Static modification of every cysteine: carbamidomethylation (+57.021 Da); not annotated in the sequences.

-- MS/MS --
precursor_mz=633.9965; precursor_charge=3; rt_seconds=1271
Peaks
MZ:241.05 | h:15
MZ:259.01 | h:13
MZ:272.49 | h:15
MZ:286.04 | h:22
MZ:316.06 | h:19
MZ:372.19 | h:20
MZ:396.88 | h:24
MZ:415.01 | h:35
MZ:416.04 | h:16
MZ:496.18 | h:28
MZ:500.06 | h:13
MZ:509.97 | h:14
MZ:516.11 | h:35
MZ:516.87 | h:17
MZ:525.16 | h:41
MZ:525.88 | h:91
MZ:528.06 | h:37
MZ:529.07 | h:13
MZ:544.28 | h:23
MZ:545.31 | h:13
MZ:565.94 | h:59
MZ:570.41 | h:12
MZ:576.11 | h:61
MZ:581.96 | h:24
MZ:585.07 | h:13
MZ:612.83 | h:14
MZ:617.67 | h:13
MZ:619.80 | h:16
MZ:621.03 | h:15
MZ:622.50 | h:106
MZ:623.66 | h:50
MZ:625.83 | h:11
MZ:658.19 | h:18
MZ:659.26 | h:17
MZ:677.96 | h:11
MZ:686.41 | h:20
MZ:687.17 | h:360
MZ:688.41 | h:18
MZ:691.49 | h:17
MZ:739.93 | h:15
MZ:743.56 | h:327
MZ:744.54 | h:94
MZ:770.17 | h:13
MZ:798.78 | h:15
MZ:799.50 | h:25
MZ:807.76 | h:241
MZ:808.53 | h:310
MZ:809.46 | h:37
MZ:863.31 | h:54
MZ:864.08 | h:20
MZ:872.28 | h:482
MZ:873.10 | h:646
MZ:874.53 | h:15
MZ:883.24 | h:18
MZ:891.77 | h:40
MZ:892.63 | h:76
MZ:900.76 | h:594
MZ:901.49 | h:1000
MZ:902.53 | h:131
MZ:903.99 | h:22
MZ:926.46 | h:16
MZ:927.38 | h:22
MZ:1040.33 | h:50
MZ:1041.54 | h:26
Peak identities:
| m/z | ion |
|---|---|
| 286.04 | b3 |
| 372.19 | y3 |
| 415.01 | b4 |
| 496.18 | y14+++ |
| 544.28 | y5 |
| 565.94 | y11++ |
| 622.50 | y12++ |
| 687.17 | y13++ |
| 743.56 | y14++ |
| 807.76 | y15++ |
| 872.28 | y16++ |
| 900.76 | y17++ |
ID: VGEEIEIVGIAMDGDKPK, probability 0.99
Modifications: none | Molecular formula: C82H138N20O29S | Calculated monoisotopic mass: 1898.9659 Da | Mass error: +0.9 ppm | Matched intensity: 41% | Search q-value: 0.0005

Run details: Digestion was done with trypsin. Tandem mass spectra were obtained on LTQ Orbitrap. Fragment tolerance: 0.5 m/z.